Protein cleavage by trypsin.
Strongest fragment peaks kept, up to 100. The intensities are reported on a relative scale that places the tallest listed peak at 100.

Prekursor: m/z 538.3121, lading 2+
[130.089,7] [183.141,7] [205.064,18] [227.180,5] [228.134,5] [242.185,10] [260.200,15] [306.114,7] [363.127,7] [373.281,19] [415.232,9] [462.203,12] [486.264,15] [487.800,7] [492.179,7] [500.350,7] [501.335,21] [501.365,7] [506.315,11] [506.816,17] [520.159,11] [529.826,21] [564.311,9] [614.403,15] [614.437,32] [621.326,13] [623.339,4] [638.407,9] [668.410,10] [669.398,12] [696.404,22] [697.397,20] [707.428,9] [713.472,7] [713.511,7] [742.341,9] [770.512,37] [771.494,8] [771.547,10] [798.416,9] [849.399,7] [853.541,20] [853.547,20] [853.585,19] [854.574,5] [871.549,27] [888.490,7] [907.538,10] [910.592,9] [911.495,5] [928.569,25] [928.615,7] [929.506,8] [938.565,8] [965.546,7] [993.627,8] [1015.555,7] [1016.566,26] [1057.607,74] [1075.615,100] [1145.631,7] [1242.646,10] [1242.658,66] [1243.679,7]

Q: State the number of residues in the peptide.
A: Residues: 10.

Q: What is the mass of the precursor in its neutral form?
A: 1074.610 Da [(m/z − 1.00728) × 2].

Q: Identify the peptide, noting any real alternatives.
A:
#1 M(ox)GTGVLQLLK (confidence 0.99)

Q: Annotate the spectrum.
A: 1075.62 (p); 770.51 (y7); 871.55 (y8); 928.57 (y9); 501.34 (y4); 853.55 (y8-H2O); 373.28 (y3); 205.06 (b2); 260.20 (y2); 462.20 (b5); 506.32 (p-CH4SO++); 242.19 (y2-H2O); 798.42 (b8-H2O); 929.51 (b9); 306.11 (b3); 363.13 (b4); 911.50 (b9-H2O)

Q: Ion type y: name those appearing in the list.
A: y2, y3, y4, y7, y8 and y9.

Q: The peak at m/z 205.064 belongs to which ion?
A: m/z 205.064 is due to b2, that is, the first 2 residues (MG), charge 1+.

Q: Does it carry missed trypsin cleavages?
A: There are none.

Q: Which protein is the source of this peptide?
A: phosphoenolpyruvate carboxykinase (GTP) (D915_000563, A0A4E0RNQ1), residues 207 to 216.